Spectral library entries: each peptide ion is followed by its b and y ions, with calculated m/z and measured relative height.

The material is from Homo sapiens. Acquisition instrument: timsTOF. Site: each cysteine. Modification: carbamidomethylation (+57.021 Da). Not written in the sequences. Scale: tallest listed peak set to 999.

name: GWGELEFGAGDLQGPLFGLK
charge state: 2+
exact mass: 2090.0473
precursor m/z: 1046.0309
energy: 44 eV
#mz,Abund,label
244.108,442,b2
260.197,221,y2
301.130,519,b3
317.218,344,y3
430.172,999,b4
464.287,472,y4
543.256,157,b5
577.371,366,y5
672.299,289,b6
674.424,157,y6
731.445,846,y7
819.367,387,b7
859.504,540,y8
876.389,196,b8
947.426,208,b9
972.588,489,y9
1004.447,140,b10
1087.615,166,y10
1119.474,230,b11
1144.636,782,y11
1215.673,136,y12
1232.558,208,b12
1272.695,939,y13
1360.617,174,b13
1417.638,255,b14
1419.763,153,y14
1548.806,310,y15
1627.775,276,b16
1661.890,145,y16

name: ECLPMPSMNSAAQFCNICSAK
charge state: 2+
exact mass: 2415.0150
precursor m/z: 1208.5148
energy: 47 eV
#mz,Abund,label
403.165,341,b3
465.213,999,y4
631.258,579,b5
692.340,201,y6
1147.458,317,b10
1289.532,262,b12

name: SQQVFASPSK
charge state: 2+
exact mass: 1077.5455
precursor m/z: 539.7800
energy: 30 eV
#mz,Abund,label
216.098,419,b2
331.198,526,y3
344.156,244,b3
418.230,323,y4
443.225,472,b4
489.267,273,y5
590.293,190,b5
636.335,323,y6
661.330,238,b6
735.404,663,y7
748.362,165,b7
863.462,999,y8
932.447,86,b9